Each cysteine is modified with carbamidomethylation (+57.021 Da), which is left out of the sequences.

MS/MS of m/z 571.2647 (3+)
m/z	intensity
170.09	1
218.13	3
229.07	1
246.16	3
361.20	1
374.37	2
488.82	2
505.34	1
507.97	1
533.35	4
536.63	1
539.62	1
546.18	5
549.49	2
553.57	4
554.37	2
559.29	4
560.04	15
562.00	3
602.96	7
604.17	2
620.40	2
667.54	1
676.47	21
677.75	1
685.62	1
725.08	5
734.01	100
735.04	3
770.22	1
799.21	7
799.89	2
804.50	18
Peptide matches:
* NMDFLDIDKDMAQR, very high, 99%
Chemical formula: C71H114N20O25S2
Calculated monoisotopic mass: 1710.7705 Da
Precursor error: +1.0 ppm
Explained intensity: 64%
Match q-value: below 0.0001
Species: Staphylococcus aureus
Residues whose order the peaks leave open: L5-D6, I7-R14
Matched peaks:
170.09	1	unassigned
218.13	3	a2
229.07	1	unassigned
246.16	3	b2
361.20	1	unassigned
374.37	2	unassigned
488.82	2	y8++
505.34	1	unassigned
507.97	1	unassigned
533.35	4	y13+++
536.63	1	unassigned
539.62	1	unassigned
546.18	5	unassigned
549.49	2	unassigned
553.57	4	unassigned
554.37	2	unassigned
559.29	4	unassigned
560.04	15	unassigned
562.00	3	unassigned
602.96	7	y10++
604.17	2	unassigned
620.40	2	unassigned
667.54	1	unassigned
676.47	21	y11++
677.75	1	unassigned
685.62	1	unassigned
725.08	5	y12-H2O++
734.01	100	y12++
735.04	3	unassigned
770.22	1	unassigned
799.21	7	unassigned
799.89	2	unassigned
804.50	18	unassigned

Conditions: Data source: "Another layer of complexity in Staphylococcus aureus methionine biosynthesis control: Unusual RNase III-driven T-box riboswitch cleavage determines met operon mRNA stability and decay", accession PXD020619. The sample analysed here came from Staphylococcus aureus subsp. aureus str. Newman. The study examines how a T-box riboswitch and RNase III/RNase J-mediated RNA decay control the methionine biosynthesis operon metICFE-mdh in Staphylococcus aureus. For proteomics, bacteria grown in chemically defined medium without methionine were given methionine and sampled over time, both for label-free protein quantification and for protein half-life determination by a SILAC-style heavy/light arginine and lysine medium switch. The proteins were cleaved with trypsin. Note that fragmentation was by CID. Fragments were measured at unit resolution, so match them within 0.5 m/z.